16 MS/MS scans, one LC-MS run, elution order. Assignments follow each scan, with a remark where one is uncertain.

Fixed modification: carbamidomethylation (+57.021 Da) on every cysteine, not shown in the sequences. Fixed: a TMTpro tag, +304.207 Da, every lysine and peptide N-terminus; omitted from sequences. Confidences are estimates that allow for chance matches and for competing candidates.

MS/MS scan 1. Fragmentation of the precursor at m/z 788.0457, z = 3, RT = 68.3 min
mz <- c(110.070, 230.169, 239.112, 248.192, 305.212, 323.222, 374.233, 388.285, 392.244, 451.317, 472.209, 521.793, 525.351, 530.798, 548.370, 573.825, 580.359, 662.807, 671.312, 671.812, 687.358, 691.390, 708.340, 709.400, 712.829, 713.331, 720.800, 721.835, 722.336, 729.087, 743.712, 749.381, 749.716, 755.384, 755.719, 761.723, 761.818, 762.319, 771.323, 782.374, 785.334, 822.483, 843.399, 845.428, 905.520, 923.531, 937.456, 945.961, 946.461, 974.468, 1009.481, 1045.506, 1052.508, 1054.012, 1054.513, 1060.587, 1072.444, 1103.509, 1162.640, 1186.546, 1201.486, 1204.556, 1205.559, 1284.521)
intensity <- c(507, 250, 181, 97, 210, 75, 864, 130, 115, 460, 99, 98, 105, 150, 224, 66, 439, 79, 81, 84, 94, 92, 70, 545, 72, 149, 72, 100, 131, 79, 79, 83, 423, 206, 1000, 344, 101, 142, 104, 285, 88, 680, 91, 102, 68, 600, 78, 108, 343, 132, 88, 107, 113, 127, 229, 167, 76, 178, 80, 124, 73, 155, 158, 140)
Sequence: S[Phospho]PSESAEETHTLEEK 0.98
Fragment annotation:
110.07	H immonium
239.11	int TH
305.21	whole tag
451.32	y1
472.21	b1
521.79	y6-H2O²⁺
530.80	y6²⁺
580.36	y2
671.31	b10-H3PO4²⁺
671.81	b10-H3PO4²⁺ M+1
687.36	b4-H3PO4
691.39	y3-H2O
709.40	y3
721.84	b11-H3PO4²⁺
722.34	b11-H3PO4²⁺ M+1
755.38	precursor-H3PO4³⁺
761.82	b11-H2O²⁺
762.32	b11-H2O²⁺ M+1
782.37	precursor-NH3³⁺
785.33	b4
822.48	y4
845.43	b6-H3PO4
905.52	y5-H2O
923.53	y5
945.96	y14²⁺
974.47	b7-H3PO4
1060.59	y6
1072.44	b7
1103.51	b8-H3PO4
1201.49	b8
1204.56	b9-H3PO4
1205.56	b9-H3PO4 M+1
1284.52	b9-H2O

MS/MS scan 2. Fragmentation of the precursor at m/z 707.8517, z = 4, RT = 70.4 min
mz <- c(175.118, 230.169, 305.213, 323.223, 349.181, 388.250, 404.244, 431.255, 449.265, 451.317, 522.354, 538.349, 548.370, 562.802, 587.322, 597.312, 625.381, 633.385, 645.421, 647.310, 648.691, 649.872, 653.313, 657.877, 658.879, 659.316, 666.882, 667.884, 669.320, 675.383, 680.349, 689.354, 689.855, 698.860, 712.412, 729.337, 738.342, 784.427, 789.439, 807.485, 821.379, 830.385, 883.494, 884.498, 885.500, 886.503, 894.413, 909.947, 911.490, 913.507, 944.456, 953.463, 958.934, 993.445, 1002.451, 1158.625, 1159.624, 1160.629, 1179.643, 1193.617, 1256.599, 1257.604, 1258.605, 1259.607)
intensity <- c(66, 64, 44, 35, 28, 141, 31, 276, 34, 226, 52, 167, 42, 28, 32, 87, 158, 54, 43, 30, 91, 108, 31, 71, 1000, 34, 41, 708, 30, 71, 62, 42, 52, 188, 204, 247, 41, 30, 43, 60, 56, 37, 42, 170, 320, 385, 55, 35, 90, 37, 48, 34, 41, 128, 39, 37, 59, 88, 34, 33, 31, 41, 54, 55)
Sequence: YNTEGRVS[Phospho]PSPSQESLSSSK 0.95
Fragment annotation:
305.21	whole tag
404.24	y5-H2O²⁺
451.32	y1
538.35	y2
562.80	b7²⁺
597.31	b8-H3PO4²⁺
625.38	y3
689.35	b10-H3PO4²⁺
689.86	b10-H3PO4²⁺ M+1
712.41	y4
729.34	b10-H2O²⁺
738.34	b10²⁺
807.49	y5-H2O
821.38	b12-H2O²⁺
830.39	b12²⁺
894.41	b13²⁺
909.95	b14-H3PO4²⁺
953.46	b15-H3PO4²⁺
958.93	b14²⁺
993.45	b15-H2O²⁺
1002.45	b15²⁺
1193.62	b8-H3PO4

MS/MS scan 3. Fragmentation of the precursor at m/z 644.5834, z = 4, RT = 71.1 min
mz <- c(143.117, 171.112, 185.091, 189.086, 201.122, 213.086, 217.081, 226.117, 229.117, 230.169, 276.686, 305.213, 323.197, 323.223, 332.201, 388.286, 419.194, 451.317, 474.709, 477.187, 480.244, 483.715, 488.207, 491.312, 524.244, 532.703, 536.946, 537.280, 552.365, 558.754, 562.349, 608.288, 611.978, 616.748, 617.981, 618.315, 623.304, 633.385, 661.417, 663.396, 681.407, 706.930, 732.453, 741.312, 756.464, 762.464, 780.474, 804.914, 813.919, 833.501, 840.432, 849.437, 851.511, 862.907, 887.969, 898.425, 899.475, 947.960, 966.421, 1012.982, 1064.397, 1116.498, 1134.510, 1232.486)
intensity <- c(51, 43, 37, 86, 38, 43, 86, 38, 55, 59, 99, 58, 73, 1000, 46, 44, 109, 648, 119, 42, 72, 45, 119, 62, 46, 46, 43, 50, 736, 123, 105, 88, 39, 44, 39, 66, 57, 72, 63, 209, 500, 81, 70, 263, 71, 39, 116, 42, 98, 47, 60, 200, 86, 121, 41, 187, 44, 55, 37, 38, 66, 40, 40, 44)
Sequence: SEDRPSS[Phospho]PQVSVAAVETK 0.55 or SEDRPSSPQVS[Phospho]VAAVETK 0.15 or SEDRPS[Phospho]SPQVSVAAVETK 0.10 or S[Phospho]EDRPSSPQVSVAAVETK 0.05
Fragment annotation, taking the likeliest candidate:
143.12	int VA-CO
171.11	int VA
185.09	int PS
201.12	int VE-CO
226.12	int PQ
229.12	int VE
276.69	y2²⁺
305.21	whole tag
332.20	y3-H2O²⁺
451.32	y1
480.24	b6-NH3²⁺
552.37	y2
663.40	y3-H2O
681.41	y3
762.46	y4-H2O
780.47	y4
813.92	b13-H3PO4²⁺
833.50	y5-H2O
849.44	b14-H3PO4²⁺
851.51	y5
862.91	b13²⁺
898.43	b14²⁺
947.96	b15²⁺

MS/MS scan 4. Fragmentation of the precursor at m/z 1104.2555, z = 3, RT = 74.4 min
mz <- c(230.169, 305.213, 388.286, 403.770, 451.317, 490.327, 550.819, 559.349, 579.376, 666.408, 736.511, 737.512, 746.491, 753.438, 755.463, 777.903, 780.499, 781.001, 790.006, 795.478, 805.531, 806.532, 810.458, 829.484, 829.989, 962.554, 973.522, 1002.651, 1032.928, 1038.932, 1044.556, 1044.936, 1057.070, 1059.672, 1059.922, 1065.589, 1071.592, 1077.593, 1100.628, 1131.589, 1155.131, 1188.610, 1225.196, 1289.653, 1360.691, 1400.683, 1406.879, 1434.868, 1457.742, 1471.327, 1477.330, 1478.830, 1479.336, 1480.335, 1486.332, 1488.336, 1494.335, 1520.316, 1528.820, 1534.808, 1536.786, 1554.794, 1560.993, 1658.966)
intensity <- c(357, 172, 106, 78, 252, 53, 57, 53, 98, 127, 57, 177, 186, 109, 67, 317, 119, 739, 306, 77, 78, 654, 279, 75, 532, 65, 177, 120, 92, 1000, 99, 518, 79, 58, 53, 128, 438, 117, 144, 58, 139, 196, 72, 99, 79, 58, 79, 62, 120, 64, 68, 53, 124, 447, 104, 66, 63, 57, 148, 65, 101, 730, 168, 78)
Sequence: KS[Phospho]PVGKS[Phospho]PPATGSAYGSSQK 0.99
Fragment annotation:
305.21	whole tag
403.77	b2-H3PO4²⁺
451.32	y1
490.33	int GK
550.82	b4²⁺
579.38	y2
666.41	y3
737.51	b1
746.49	b6-H3PO4²⁺
753.44	y4
777.90	y13²⁺
795.48	b6²⁺
806.53	b2-H3PO4
810.46	y5
829.99	b7-H3PO4²⁺
962.55	b10-H3PO4²⁺
973.52	y6
1002.65	b4-H3PO4
1044.56	y7
1057.07	y16-H3PO4²⁺
1059.67	b5-H3PO4
1071.59	precursor-H3PO4³⁺
1100.63	b4
1131.59	y8
1155.13	y18-H3PO4²⁺
1188.61	y9
1289.65	y10
1360.69	y11
1457.74	y12
1536.79	y13-H2O
1554.79	y13
1658.97	b7-H3PO4

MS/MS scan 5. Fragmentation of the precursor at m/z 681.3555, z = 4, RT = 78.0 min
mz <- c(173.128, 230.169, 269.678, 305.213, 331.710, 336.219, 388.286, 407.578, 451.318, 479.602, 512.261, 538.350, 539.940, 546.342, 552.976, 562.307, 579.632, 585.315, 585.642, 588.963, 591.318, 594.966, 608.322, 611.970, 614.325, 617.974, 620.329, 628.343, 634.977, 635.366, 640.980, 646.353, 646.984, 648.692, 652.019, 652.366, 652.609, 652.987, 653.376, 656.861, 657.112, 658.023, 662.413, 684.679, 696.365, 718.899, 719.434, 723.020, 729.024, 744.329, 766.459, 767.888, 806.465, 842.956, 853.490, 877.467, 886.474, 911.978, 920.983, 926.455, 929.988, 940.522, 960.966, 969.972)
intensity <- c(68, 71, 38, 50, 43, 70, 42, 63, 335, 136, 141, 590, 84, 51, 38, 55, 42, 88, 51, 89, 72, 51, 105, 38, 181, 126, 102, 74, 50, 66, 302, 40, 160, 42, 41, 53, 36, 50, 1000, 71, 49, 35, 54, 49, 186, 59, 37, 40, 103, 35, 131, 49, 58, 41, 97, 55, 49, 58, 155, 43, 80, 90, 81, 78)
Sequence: ERKS[Phospho]ETDTFSSIDSK 0.90
Fragment annotation:
269.68	y2²⁺
305.21	whole tag
451.32	y1
512.26	b7³⁺
538.35	y2
546.34	b4-H3PO4²⁺
594.97	b9³⁺
635.37	y3-H2O
652.99	b11³⁺
653.38	y3
656.86	precursor-H3PO4⁴⁺
657.11	precursor-H3PO4⁴⁺ M+1
718.90	b7-H3PO4²⁺
729.02	b13³⁺
766.46	y4
767.89	b7²⁺
842.96	b9-H3PO4²⁺
853.49	y5
886.47	b10-H3PO4²⁺
926.46	b10-H2O²⁺
929.99	b11-H3PO4²⁺
940.52	y6
969.97	b11-H2O²⁺

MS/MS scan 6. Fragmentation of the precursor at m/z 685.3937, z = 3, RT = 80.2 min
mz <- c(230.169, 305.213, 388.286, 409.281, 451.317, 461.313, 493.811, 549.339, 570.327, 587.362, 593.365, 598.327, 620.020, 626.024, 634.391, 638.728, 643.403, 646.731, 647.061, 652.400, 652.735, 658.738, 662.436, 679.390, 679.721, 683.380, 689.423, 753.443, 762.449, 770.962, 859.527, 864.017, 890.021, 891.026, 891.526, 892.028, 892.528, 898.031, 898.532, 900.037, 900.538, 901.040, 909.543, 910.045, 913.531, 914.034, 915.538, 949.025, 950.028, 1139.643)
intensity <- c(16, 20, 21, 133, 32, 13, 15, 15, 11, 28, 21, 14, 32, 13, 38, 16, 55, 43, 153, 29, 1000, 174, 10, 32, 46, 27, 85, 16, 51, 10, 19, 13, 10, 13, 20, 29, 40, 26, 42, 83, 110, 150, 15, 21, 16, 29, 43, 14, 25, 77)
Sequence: RLDGLPNS[Phospho]PIRK 0.55
Fragment annotation:
305.21	whole tag
409.28	y4²⁺
451.32	y1
461.31	b1
549.34	y7-H3PO4²⁺
570.33	b8-H3PO4²⁺
598.33	y7²⁺
634.39	y9-H3PO4²⁺
652.74	precursor-H3PO4³⁺
679.39	precursor-H2O³⁺
679.72	precursor-NH3³⁺
683.38	y9²⁺
689.42	b3
753.44	b11-H3PO4²⁺
859.53	b5
1139.64	b8-H3PO4

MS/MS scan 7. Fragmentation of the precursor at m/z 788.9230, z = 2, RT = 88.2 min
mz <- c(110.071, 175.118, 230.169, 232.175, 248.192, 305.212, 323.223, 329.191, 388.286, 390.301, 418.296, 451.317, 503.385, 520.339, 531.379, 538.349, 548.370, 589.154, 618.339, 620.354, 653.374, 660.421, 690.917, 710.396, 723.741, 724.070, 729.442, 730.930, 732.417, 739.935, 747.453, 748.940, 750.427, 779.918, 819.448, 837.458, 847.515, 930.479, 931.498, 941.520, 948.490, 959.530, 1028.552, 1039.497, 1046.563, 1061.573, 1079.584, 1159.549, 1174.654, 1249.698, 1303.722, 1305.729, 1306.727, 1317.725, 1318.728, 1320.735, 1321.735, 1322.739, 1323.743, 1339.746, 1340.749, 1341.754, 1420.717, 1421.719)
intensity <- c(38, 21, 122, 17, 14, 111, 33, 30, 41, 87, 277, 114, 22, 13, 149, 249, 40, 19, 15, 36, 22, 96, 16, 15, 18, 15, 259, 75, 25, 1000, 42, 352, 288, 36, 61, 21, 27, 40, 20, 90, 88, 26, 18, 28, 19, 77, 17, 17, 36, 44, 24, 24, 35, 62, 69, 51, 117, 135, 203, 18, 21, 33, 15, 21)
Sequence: LIES[Phospho]PDSK 0.99
Fragment annotation:
305.21	whole tag
390.30	a1
418.30	b1
451.32	y1
503.39	a2
520.34	y2-H2O
531.38	b2
538.35	y2
653.37	y3
660.42	b3
729.44	b4-H3PO4
732.42	y4-H2O
739.94	precursor-H3PO4²⁺
750.43	y4
779.92	precursor-H2O²⁺
819.45	y5-H3PO4
941.52	b6-H3PO4
948.49	y6-H3PO4
1028.55	b7-H3PO4
1039.50	b6
1061.57	y7-H3PO4
1159.55	y7

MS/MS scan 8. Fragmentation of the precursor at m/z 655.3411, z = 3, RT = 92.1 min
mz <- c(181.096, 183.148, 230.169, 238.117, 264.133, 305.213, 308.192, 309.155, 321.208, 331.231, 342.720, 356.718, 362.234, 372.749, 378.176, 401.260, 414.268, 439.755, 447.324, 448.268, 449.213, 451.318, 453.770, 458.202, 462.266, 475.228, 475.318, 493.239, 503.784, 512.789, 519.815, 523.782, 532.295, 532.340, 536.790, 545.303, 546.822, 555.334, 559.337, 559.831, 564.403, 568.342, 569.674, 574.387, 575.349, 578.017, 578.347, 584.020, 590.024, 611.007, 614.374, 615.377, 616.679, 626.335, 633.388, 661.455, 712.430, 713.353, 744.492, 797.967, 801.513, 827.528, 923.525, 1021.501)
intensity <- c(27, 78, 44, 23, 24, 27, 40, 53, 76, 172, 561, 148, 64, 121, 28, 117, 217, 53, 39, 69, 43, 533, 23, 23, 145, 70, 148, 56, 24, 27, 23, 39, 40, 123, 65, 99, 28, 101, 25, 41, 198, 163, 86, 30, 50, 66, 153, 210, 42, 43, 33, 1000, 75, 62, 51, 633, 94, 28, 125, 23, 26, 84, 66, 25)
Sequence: GIGT[Phospho]PPNTT[Phospho]PIK 0.99
Fragment annotation:
305.21	whole tag
309.16	int PPN
331.23	y3²⁺
362.23	b1
372.75	y4-H3PO4²⁺
447.32	a2
451.32	y1
475.32	b2
532.34	b3
564.40	y2
615.38	b4-H3PO4
626.34	y8²⁺
661.46	y3
712.43	b5-H3PO4
713.35	b4
744.49	y4-H3PO4
923.53	b7-H3PO4
1021.50	b7

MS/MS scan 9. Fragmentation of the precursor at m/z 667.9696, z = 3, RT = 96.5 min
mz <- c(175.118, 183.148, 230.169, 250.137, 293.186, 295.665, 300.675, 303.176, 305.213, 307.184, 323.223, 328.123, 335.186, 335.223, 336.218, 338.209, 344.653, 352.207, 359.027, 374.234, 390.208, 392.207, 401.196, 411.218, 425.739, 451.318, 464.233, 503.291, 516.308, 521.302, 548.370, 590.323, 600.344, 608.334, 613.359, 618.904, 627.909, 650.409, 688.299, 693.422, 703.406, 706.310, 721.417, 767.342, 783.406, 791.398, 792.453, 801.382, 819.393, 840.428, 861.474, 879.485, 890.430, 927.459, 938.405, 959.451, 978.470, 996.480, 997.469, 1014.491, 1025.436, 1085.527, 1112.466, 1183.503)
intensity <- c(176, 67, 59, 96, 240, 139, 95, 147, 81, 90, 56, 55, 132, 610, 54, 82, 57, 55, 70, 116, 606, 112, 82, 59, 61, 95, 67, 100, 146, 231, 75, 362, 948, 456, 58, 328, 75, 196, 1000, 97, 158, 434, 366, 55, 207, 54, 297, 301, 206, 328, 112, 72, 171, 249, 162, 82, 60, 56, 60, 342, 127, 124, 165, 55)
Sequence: S[Phospho]FSLASSGNS[Phospho]PISQR 0.95
Fragment annotation:
175.12	y1
300.68	y5²⁺
303.18	y2
305.21	whole tag
335.19	y6-H3PO4²⁺
390.21	y3
392.21	y7-H3PO4²⁺
464.23	y9-H3PO4²⁺
503.29	y4
521.30	b2-H3PO4
600.34	y5
608.33	b3-H3PO4
688.30	b3-H2O
706.31	b3
721.42	b4-H3PO4
767.34	y6
783.41	y7-H3PO4
791.40	a4
792.45	b5-H3PO4
801.38	b4-H2O
819.39	b4
840.43	y8-H3PO4
879.49	b6-H3PO4
890.43	b5
927.46	y9-H3PO4
938.41	y8
959.45	b6-H2O
1014.49	y10-H3PO4
1025.44	y9
1085.53	y11-H3PO4
1112.47	y10
1183.50	y11

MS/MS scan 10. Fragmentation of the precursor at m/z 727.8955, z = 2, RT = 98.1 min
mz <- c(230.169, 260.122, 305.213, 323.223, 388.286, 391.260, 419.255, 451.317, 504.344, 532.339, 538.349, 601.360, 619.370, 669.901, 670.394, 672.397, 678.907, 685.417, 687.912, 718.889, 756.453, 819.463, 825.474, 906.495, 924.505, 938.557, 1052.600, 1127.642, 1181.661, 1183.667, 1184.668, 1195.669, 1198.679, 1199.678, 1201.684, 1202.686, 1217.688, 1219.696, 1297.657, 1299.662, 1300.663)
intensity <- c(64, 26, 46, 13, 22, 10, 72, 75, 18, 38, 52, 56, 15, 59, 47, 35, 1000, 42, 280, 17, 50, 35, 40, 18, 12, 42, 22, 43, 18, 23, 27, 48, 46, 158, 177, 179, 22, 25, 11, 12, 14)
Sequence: NLS[Phospho]AFSK 0.99
Fragment annotation:
305.21	whole tag
391.26	a1
419.26	b1
451.32	y1
504.34	a2
532.34	b2
538.35	y2
601.36	b3-H3PO4
672.40	b4-H3PO4
678.91	precursor-H3PO4²⁺
685.42	y3
718.89	precursor-H2O²⁺
756.45	y4
819.46	b5-H3PO4
825.47	y5-H3PO4
906.50	b6-H3PO4
938.56	y6-H3PO4

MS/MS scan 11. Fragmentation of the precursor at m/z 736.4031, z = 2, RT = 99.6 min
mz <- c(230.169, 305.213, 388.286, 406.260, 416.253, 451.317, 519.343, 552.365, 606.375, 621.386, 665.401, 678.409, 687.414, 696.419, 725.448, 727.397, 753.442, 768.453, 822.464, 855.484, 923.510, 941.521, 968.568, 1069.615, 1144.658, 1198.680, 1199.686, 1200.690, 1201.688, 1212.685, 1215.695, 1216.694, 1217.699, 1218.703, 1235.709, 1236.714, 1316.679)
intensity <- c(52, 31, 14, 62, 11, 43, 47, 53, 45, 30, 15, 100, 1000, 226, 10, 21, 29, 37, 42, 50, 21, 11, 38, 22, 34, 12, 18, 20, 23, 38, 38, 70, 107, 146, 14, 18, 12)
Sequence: TLSFS[Phospho]TK 0.99
Fragment annotation:
305.21	whole tag
406.26	b1
451.32	y1
519.34	b2
552.37	y2
606.38	b3
621.39	y3-H3PO4
687.41	precursor-H3PO4²⁺
725.45	a4
727.40	precursor-H2O²⁺
753.44	b4
768.45	y4-H3PO4
822.46	b5-H3PO4
855.48	y5-H3PO4
923.51	b6-H3PO4
968.57	y6-H3PO4

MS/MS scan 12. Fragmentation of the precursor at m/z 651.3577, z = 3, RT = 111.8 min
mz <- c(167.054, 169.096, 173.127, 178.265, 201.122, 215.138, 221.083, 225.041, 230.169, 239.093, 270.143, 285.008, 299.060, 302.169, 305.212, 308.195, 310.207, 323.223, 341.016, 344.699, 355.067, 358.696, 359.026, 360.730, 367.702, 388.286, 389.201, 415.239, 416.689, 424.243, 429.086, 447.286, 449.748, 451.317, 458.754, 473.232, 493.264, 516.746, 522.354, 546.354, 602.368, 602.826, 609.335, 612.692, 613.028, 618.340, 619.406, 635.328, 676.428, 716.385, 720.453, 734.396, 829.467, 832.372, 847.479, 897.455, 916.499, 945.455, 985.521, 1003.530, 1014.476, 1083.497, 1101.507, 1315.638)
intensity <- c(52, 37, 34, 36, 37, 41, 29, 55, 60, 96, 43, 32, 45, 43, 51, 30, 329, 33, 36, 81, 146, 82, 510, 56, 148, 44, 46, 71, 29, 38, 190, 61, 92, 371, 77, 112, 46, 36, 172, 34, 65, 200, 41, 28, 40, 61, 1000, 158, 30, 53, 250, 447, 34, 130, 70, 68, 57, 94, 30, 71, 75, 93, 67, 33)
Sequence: SSS[Phospho]SVLSSLTPAK 0.35 or SSSS[Phospho]VLSSLTPAK 0.30 or SS[Phospho]SSVLSSLTPAK 0.15 or S[Phospho]SSSVLSSLTPAK 0.15
Fragment annotation, taking the likeliest candidate:
169.10	int PA
173.13	int LS-CO
201.12	int LS
215.14	int LT
270.14	int TPA
302.17	int SLT
305.21	whole tag
310.21	y3²⁺
360.73	y4²⁺
389.20	int SSLT
451.32	y1
522.35	y2
619.41	y3
635.33	b4-H3PO4
720.45	y4
734.40	b5-H3PO4
832.37	b5
847.48	b6-H3PO4
945.46	b6
1014.48	b7-H2O
1101.51	b8-H2O
1315.64	b10-H2O

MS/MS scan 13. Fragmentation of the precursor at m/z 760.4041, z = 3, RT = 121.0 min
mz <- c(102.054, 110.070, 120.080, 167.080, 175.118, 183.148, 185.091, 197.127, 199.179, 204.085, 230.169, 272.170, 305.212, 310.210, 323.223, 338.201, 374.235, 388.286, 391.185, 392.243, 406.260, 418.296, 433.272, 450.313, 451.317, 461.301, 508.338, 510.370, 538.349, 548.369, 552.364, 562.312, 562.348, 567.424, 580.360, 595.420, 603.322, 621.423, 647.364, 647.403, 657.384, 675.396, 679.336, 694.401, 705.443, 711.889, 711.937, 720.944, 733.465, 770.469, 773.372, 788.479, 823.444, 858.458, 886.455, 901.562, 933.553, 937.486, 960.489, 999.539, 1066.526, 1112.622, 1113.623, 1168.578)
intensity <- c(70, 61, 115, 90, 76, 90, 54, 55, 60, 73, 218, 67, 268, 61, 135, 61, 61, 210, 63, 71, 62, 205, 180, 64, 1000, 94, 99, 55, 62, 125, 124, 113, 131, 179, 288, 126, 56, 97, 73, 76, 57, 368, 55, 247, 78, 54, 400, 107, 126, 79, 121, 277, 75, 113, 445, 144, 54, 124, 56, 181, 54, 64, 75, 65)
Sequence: TS[Phospho]SLLILTENENEK 0.50 or TSS[Phospho]LLILTENENEK 0.50
Fragment annotation, taking the likeliest candidate:
102.05	E immonium
305.21	whole tag
406.26	b1
451.32	y1
562.31	b3-H3PO4
562.35	y2-H2O
580.36	y2
675.40	b4-H3PO4
694.40	y3
773.37	b4
788.48	b5-H3PO4
823.44	y4
858.46	a5
886.46	b5
901.56	b6-H3PO4
937.49	y5
999.54	b6
1066.53	y6
1112.62	b7
1113.62	b7 M+1

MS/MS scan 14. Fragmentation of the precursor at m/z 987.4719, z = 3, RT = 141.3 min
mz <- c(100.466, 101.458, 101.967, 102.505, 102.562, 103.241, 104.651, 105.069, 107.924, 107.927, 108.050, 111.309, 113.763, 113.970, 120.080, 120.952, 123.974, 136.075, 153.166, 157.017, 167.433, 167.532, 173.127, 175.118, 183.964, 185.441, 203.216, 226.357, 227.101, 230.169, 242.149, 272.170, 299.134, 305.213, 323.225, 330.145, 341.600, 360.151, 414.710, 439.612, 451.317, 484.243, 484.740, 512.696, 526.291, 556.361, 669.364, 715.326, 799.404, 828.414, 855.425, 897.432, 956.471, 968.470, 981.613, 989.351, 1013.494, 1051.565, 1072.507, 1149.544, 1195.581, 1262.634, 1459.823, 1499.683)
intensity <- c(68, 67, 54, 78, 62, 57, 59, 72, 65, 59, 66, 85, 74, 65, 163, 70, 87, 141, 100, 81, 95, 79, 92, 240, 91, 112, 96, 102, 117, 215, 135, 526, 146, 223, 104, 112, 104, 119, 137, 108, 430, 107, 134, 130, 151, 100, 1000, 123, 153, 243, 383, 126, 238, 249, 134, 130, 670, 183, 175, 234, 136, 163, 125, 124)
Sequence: SS[Phospho]VGLSAYLQAEEDLGTGEPGSGVPR 0.60 or S[Phospho]SVGLSAYLQAEEDLGTGEPGSGVPR 0.30
Fragment annotation, taking the likeliest candidate:
136.08	Y immonium
175.12	y1
227.10	int EP
242.15	int LQ
272.17	y2
299.13	int PGSG
305.21	whole tag
669.36	y7
715.33	b4
828.41	b5
855.43	y9
897.43	b6-H2O
956.47	y10
968.47	b7-H2O
1013.49	y11
1051.57	b8-H3PO4
1149.54	b8
1262.63	b9
1499.68	y15

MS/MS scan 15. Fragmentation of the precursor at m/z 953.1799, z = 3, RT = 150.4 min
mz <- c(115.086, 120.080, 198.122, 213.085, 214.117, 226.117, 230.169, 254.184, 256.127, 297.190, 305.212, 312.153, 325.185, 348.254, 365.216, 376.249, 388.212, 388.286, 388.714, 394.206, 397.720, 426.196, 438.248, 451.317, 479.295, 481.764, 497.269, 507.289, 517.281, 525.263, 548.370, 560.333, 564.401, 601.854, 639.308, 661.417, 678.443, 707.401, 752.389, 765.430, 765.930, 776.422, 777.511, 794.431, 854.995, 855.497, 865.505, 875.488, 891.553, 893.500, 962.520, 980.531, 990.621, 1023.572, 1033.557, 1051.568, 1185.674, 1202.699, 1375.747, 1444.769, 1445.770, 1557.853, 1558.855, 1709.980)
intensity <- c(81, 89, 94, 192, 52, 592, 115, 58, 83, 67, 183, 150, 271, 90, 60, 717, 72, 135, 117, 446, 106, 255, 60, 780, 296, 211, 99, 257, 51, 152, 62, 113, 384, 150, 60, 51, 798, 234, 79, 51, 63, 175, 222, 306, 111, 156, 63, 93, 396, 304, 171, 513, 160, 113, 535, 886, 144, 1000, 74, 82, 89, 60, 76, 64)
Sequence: APSFSVSAPQVS[Phospho]IPDVNVNLK 0.98
Fragment annotation:
120.08	F immonium
198.12	int PQ-CO
213.09	int PD
214.12	int VN
226.12	int PQ
256.13	int SAP
305.21	whole tag
312.15	int PDV
325.19	int PQV
348.25	a1
376.25	b1
426.20	int PDVN
451.32	y1
525.26	int PDVNV
560.33	b3
564.40	y2
601.85	y8²⁺
639.31	int PDVNVN
661.42	y3-NH3
678.44	y3
707.40	b4
776.42	b5-H2O
777.51	y4
794.43	b5
855.00	y13-H3PO4²⁺
855.50	y13-H3PO4²⁺ M+1
865.51	a6
875.49	b6-H2O
891.55	y5
893.50	b6
962.52	b7-H2O
980.53	b7
990.62	y6
1023.57	a8
1033.56	b8-H2O
1051.57	b8
1185.67	y8-NH3
1202.70	y8
1375.75	b11
1444.77	b12-H3PO4
1445.77	b12-H3PO4 M+1
1557.85	b13-H3PO4
1558.86	b13-H3PO4 M+1

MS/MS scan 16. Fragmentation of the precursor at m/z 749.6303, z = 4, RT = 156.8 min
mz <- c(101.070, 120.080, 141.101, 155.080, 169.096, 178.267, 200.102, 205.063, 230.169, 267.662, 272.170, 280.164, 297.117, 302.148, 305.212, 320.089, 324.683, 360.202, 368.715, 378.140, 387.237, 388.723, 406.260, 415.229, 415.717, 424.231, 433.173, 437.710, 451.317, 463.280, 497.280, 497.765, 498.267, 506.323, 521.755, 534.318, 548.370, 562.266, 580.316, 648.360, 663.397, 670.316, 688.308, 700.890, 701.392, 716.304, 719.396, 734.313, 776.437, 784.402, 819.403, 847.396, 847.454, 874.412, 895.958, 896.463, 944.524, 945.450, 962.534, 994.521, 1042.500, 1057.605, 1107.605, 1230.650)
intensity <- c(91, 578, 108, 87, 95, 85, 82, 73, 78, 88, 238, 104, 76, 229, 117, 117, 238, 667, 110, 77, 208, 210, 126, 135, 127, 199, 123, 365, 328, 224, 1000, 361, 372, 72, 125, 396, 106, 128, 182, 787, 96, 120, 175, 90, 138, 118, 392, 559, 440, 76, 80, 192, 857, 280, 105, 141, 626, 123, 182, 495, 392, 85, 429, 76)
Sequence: TGANAQFLPGFLM[Oxidation]GDLPAPVT[Phospho]PQPR 0.99
Fragment annotation:
101.07	Q immonium
120.08	F immonium
141.10	int PA-CO
155.08	int PG
169.10	int PA
200.10	int AQ
205.06	int M[Oxidation]G
272.17	y2
302.15	int PGF
305.21	whole tag
320.09	int M[Oxidation]GD
378.14	int PVT[Phospho]
388.72	y7-H3PO4²⁺
406.26	b1
415.23	int FLPG
433.17	int LM[Oxidation]GD
437.71	y7²⁺
463.28	b2
497.28	y4
506.32	a3
521.76	y9²⁺
534.32	b3
562.27	int PGFLM[Oxidation]
580.32	y5-H3PO4
648.36	b4
701.39	b5-H2O
719.40	b5
776.44	y7-H3PO4
847.45	b6
874.41	y7
895.96	y17-H3PO4²⁺
896.46	y17-H3PO4²⁺ M+1
944.52	y9-H3PO4
945.45	y8
994.52	b7
1042.50	y9
1057.61	y10-H3PO4
1107.61	b8

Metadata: TMT-labelled peptides enriched for phosphopeptides (pS/pT/pY), fractionated, analysed by LC-MS with a 180 min gradient. The sample: fraction: 6. The proteins were cleaved with trypsin. Fragmentation technique: HCD.